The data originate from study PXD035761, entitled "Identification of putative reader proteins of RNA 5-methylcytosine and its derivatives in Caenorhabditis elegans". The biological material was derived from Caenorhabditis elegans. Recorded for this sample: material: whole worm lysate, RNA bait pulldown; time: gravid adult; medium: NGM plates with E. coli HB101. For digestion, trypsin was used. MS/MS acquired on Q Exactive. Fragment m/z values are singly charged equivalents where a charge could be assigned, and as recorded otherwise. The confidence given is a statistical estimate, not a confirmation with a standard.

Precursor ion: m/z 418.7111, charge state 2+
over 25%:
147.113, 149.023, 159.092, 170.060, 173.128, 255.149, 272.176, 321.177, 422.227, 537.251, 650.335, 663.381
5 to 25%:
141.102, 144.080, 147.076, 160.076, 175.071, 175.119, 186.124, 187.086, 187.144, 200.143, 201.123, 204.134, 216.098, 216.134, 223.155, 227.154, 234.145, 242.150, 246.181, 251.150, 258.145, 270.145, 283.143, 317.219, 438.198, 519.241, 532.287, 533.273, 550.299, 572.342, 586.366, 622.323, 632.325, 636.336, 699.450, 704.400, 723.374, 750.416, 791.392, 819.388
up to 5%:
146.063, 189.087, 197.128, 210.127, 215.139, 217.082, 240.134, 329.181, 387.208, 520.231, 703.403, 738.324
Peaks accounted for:
147.113: y1+
159.092: Imm-W
216.134: y2-H2O+
234.145: y2+
272.176: a2+
321.177: y3+
422.227: y4+
519.241: y5-H2O+
537.251: y5+
632.325: y6-H2O+
650.335: y6+
Plausible peptides: {"WIDTSSK": 0.99}
Monoisotopic mass: 835.4076 Da
Precursor error: +0.1 ppm
Matched intensity: 38%
Bonds covered: 6 of 6
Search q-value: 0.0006
From protein: Large ribosomal subunit protein uL3 (rpl-3, P50880)
Position in protein: 364-370
Neutral mass: 835.408 Da
Stretches of unproven order: none